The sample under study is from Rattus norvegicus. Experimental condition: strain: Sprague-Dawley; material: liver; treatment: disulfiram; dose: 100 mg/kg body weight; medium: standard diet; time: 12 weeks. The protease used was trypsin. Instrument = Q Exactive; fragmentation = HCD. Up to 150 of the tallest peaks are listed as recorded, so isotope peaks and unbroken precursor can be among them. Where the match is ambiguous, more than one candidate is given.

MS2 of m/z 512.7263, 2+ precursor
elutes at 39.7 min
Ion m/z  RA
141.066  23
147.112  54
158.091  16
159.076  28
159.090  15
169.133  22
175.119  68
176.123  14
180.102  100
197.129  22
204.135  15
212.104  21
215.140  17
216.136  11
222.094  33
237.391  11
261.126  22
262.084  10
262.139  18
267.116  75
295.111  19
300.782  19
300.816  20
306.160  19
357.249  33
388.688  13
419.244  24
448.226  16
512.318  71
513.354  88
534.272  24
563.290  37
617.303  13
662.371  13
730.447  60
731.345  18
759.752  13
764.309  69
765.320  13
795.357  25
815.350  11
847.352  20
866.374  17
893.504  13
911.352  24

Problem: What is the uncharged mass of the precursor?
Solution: From (m/z − 1.00728) × 2 we get 1023.438 Da.

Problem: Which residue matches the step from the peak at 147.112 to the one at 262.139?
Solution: That is a gap of 115.027, so it matches aspartate (D) (residue mass 115.027).

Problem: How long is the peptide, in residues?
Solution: Its length is 8 residues.

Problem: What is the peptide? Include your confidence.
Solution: {"LM(ox)SDNWDK": "confident, 99%"}

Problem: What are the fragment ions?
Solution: 147.11: y1, 159.09: immonium W, 197.13: b2-CH4SO, 261.13: b2, 262.14: y2, 847.35: y7-CH4SO, 911.35: y7

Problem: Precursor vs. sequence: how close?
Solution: The m/z calculates to 512.7238, so the error is +4.8 ppm.